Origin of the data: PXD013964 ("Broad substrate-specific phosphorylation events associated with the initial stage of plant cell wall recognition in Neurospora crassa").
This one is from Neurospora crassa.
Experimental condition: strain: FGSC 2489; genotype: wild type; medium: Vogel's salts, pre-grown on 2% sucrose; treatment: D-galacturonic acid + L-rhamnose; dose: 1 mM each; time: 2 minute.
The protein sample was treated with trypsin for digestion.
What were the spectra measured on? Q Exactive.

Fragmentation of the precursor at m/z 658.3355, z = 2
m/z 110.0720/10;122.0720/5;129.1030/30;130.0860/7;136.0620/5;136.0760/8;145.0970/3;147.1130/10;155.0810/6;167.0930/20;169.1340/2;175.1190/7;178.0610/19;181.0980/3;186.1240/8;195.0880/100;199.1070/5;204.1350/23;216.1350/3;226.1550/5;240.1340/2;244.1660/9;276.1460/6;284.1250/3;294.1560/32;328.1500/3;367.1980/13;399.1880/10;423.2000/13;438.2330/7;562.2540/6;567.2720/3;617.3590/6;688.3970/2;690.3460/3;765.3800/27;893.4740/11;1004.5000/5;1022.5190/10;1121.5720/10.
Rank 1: GHVEKPTEAYGK, confident, 99%
Modified residues: none; Monoisotopic mass: 1314.6568 Da; Error: -0.3 ppm; Matched intensity: 81%; Bonds covered: 9 of 11; From protein: Ribulose-phosphate 3-epimerase (NCU00519, Q7SCL8); Protein positions: 59-70; Taxon: Neurospora crassa; Stretches of unproven order: G1-H2, P6-T7
Peak labels: 110.07 is imm(H), 129.10 is y1-H2O, 130.09 is y1-NH3, 136.08 is imm(Y), 147.11 is y1, 167.09 is a2, 181.10 is internal-PT-H2O, 186.12 is y2-H2O, 195.09 is b2, 199.11 is internal-PT, 204.14 is y2, 226.16 is internal-KP, 276.15 is b3-H2O, 294.16 is b3, 328.15 is internal-PTE, 367.20 is y3, 399.19 is internal-PTEA, 423.20 is b4, 438.23 is y4, 562.25 is internal-PTEAY, 567.27 is y5, 765.38 is y7, 893.47 is y8, 1004.50 is y9-H2O, 1022.52 is y9